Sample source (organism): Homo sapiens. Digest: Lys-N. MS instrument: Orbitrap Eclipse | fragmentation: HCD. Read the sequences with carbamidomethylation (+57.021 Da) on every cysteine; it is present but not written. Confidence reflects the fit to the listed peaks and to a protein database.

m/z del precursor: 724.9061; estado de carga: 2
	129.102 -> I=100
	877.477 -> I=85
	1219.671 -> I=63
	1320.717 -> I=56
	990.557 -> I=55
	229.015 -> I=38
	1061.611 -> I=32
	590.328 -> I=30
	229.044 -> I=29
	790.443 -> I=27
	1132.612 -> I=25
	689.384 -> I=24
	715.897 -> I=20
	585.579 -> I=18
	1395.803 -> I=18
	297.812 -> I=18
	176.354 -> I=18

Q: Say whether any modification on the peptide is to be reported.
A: No, none to report.

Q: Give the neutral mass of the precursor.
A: 1447.798 Da = 2 × (m/z − 1.00728).

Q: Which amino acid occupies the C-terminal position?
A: Arginine [R].

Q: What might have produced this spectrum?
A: KTSAALSTVGSAISR
Assignment confidence: confident, 99%
Competing matches: none

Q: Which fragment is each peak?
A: y6 590.328 | y7 689.384 | y8 790.443 | y9 877.477 | y10 990.557 | y11 1061.611 | y13 1219.671 | y14 1320.717 | parent-H2O++ 715.897

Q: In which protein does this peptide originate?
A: Tumor protein D54 (TPD52L2, O43399), residues 139 to 153.

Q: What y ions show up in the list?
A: y6, y7, y8, y9, y10, y11, y13 and y14.